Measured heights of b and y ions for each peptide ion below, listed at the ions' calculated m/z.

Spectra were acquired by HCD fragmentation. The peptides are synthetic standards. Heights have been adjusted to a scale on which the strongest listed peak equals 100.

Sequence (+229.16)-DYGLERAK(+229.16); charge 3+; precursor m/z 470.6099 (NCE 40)
m/z: 302.211 Int.: 18 y3^2+; m/z: 345.197 Int.: 51 b1; m/z: 366.732 Int.: 3 y4^2+
m/z: 376.276 Int.: 56 y1; m/z: 423.274 Int.: 2 y5^2+; m/z: 447.313 Int.: 67 y2
m/z: 451.785 Int.: 8 y6^2+; m/z: 482.258 Int.: 13 b6^2+; m/z: 508.260 Int.: 29 b2
m/z: 517.777 Int.: 1 b7^2+; m/z: 533.316 Int.: 71 y7^2+; m/z: 565.282 Int.: 100 b3
m/z: 678.366 Int.: 39 b4; m/z: 807.409 Int.: 21 b5; m/z: 902.562 Int.: 2 y6
m/z: 1034.547 Int.: 1 b7

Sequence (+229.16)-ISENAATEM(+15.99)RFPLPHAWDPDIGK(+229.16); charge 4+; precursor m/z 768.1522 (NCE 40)
m/z: 343.254 Int.: 14 b1; m/z: 376.276 Int.: 21 y1; m/z: 379.734 Int.: 4 y5^2+
m/z: 430.286 Int.: 5 b2; m/z: 433.297 Int.: 55 y2; m/z: 546.381 Int.: 47 y3
m/z: 559.329 Int.: 12 b3; m/z: 634.335 Int.: 4 y9^2+; m/z: 661.408 Int.: 21 y4
m/z: 673.372 Int.: 22 b4; m/z: 674.840 Int.: 10 b10^2+; m/z: 744.409 Int.: 21 b5
m/z: 748.374 Int.: 14 b11^2+; m/z: 758.461 Int.: 100 y5; m/z: 796.901 Int.: 6 b12^2+
m/z: 815.446 Int.: 9 b6; m/z: 853.443 Int.: 58 b13^2+; m/z: 873.488 Int.: 16 y6
m/z: 916.494 Int.: 6 b7; m/z: 939.515 Int.: 5 y14^2+; m/z: 1045.536 Int.: 10 b8
m/z: 1059.567 Int.: 9 y7; m/z: 1130.604 Int.: 4 y8; m/z: 1267.663 Int.: 3 y9

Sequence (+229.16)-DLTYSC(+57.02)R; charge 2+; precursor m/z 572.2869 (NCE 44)
m/z: 175.119 Int.: 74 y1; m/z: 293.126 Int.: 4 y4^2+; m/z: 335.150 Int.: 14 y2
m/z: 345.197 Int.: 100 b1; m/z: 422.182 Int.: 10 y3; m/z: 458.281 Int.: 45 b2
m/z: 559.329 Int.: 59 b3; m/z: 585.245 Int.: 8 y4; m/z: 686.293 Int.: 7 y5
m/z: 722.392 Int.: 11 b4; m/z: 799.377 Int.: 33 y6; m/z: 809.424 Int.: 5 b5

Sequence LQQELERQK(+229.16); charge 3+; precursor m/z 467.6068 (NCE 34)
m/z: 242.150 Int.: 9 b2; m/z: 330.721 Int.: 7 y3^2+; m/z: 370.208 Int.: 1 b3
m/z: 376.276 Int.: 6 y1; m/z: 395.243 Int.: 7 y4^2+; m/z: 451.785 Int.: 11 y5^2+
m/z: 504.334 Int.: 3 y2; m/z: 516.306 Int.: 19 y6^2+; m/z: 580.335 Int.: 100 y7^2+
m/z: 644.365 Int.: 27 y8^2+

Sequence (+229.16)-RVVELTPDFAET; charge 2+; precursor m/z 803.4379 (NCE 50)
m/z: 120.066 Int.: 46 y1; m/z: 386.271 Int.: 78 b1; m/z: 464.295 Int.: 15 b6^2+
m/z: 485.340 Int.: 17 b2; m/z: 570.335 Int.: 20 b8^2+; m/z: 584.408 Int.: 22 b3
m/z: 713.451 Int.: 100 b4; m/z: 826.535 Int.: 17 b5; m/z: 927.582 Int.: 7 b6
m/z: 1139.662 Int.: 22 b8

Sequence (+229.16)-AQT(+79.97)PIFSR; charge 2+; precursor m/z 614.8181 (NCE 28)
m/z: 175.119 Int.: 15 y1; m/z: 262.151 Int.: 5 y2; m/z: 301.207 Int.: 5 b1
m/z: 409.219 Int.: 10 y3; m/z: 429.266 Int.: 4 b2; m/z: 610.280 Int.: 6 b3
m/z: 619.356 Int.: 100 y5; m/z: 820.417 Int.: 5 b5; m/z: 967.485 Int.: 2 b6

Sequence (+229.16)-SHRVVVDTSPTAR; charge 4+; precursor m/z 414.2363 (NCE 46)
m/z: 175.119 Int.: 77 y1; m/z: 204.126 Int.: 3 b3^3+; m/z: 222.632 Int.: 22 y4^2+
m/z: 227.634 Int.: 4 b2^2+; m/z: 246.156 Int.: 25 y2; m/z: 270.171 Int.: 2 b5^3+
m/z: 305.685 Int.: 77 b3^2+; m/z: 317.202 Int.: 9 b1; m/z: 347.204 Int.: 88 y3
m/z: 355.219 Int.: 35 b4^2+; m/z: 404.753 Int.: 56 b5^2+; m/z: 444.257 Int.: 100 y4
m/z: 454.287 Int.: 23 b6^2+; m/z: 511.801 Int.: 88 b7^2+; m/z: 531.289 Int.: 7 y5
m/z: 562.325 Int.: 3 b8^2+; m/z: 610.362 Int.: 3 b3; m/z: 709.431 Int.: 2 b4
m/z: 808.499 Int.: 3 b5; m/z: 1022.594 Int.: 1 b7

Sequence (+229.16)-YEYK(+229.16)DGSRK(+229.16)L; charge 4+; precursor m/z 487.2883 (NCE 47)
m/z: 132.102 Int.: 7 y1; m/z: 323.234 Int.: 4 y3^2+; m/z: 366.750 Int.: 2 y4^2+
m/z: 393.234 Int.: 44 b1; m/z: 395.261 Int.: 100 y5^2+; m/z: 452.774 Int.: 3 y6^2+
m/z: 489.360 Int.: 45 y2; m/z: 518.640 Int.: 4 y9^3+; m/z: 521.802 Int.: 14 b4^2+
m/z: 522.276 Int.: 72 b2; m/z: 579.316 Int.: 38 b5^2+; m/z: 607.827 Int.: 6 b6^2+
m/z: 631.403 Int.: 12 y7^2+; m/z: 651.343 Int.: 8 b7^2+; m/z: 685.339 Int.: 13 b3
m/z: 729.393 Int.: 5 b8^2+; m/z: 789.514 Int.: 4 y5; m/z: 904.541 Int.: 2 y6

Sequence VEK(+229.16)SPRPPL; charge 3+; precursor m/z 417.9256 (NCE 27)
m/z: 132.102 Int.: 1 y1; m/z: 229.118 Int.: 25 b2; m/z: 229.155 Int.: 3 y2
m/z: 290.184 Int.: 6 y5^2+; m/z: 293.692 Int.: 22 b3^2+; m/z: 326.207 Int.: 9 y3
m/z: 333.700 Int.: 3 y6^2+; m/z: 337.208 Int.: 2 b4^2+; m/z: 463.785 Int.: 22 b6^2+
m/z: 482.309 Int.: 2 y4; m/z: 512.329 Int.: 100 y7^2+; m/z: 576.851 Int.: 51 y8^2+
m/z: 579.361 Int.: 51 y5; m/z: 586.376 Int.: 5 b3; m/z: 666.393 Int.: 25 y6
m/z: 673.408 Int.: 3 b4

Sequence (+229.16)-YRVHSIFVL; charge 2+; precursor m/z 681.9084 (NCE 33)
m/z: 231.170 Int.: 4 y2; m/z: 393.234 Int.: 6 b1; m/z: 436.751 Int.: 15 b5^2+
m/z: 493.293 Int.: 35 b6^2+; m/z: 549.335 Int.: 1 b2; m/z: 566.827 Int.: 100 b7^2+
m/z: 616.361 Int.: 61 b8^2+; m/z: 648.403 Int.: 1 b3; m/z: 785.462 Int.: 2 b4
m/z: 872.494 Int.: 2 b5; m/z: 985.578 Int.: 4 b6; m/z: 1132.646 Int.: 4 b7

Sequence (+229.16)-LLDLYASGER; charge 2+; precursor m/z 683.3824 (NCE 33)
m/z: 175.119 Int.: 68 y1; m/z: 304.162 Int.: 2 y2; m/z: 343.254 Int.: 60 b1
m/z: 361.183 Int.: 6 y3; m/z: 448.215 Int.: 8 y4; m/z: 456.338 Int.: 24 b2
m/z: 519.252 Int.: 10 y5; m/z: 571.365 Int.: 100 b3; m/z: 682.315 Int.: 12 y6
m/z: 795.400 Int.: 64 y7; m/z: 847.513 Int.: 22 b5; m/z: 910.427 Int.: 15 y8
m/z: 918.550 Int.: 16 b6; m/z: 1005.582 Int.: 5 b7; m/z: 1023.511 Int.: 23 y9
m/z: 1062.603 Int.: 3 b8; m/z: 1191.646 Int.: 12 b9